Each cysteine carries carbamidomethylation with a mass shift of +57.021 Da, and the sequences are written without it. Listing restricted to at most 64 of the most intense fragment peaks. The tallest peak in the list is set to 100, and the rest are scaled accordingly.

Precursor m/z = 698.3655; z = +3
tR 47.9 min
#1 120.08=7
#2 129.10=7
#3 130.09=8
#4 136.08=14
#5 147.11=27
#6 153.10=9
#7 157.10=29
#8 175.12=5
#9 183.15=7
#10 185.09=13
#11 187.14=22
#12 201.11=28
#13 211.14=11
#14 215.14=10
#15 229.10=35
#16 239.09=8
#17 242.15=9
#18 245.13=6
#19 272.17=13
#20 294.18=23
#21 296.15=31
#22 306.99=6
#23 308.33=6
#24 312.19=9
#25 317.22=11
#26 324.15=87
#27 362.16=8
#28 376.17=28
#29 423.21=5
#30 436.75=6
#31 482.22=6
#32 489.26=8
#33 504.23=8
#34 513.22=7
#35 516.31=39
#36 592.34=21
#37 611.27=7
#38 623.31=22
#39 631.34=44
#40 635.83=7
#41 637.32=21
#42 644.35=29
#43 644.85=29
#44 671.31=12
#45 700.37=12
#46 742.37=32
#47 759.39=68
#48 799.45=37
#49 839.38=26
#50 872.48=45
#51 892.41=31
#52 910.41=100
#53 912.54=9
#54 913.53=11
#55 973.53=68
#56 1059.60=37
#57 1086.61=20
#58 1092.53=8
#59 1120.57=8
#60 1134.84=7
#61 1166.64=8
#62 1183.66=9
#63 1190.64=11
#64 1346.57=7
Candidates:
- SPPAEELDAPLTLQDAQGLK	near certain
Chemical formula: C91H149N23O33
Monoisotopic mass: 2092.0688 Da
Explained intensity: 57%
Source protein: Fanconi anemia group G protein (FANCG, O15287)
Peak annotations:
- y1, 147.11
- y3, 317.22
- y5, 516.31
- y6, 631.34
- y7, 759.39
- y8, 872.48
- y8(2+), 436.75
- y9, 973.53
- y10, 1086.61
- y11, 1183.66
- y11(2+), 592.34
- b2, 185.09
- b5, 482.22
- b6, 611.27
- b8, 839.38
- b9, 910.41
- b11, 1120.57
- y1-18, 129.10
- y1-17, 130.09
- y7-17, 742.37
- y11-17, 1166.64
- b9-18, 892.41
- a2, 157.10
- int(PL-28), 183.15
- int(LT-28), 187.14
- int(PL), 211.14
- int(LT), 215.14
- int(LQ), 242.15
- int(PLT-18), 294.18
- int(PLT), 312.19
- int(PPAEEL), 637.32

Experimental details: Sample organism: Homo sapiens. Fragment ions were generated by HCD.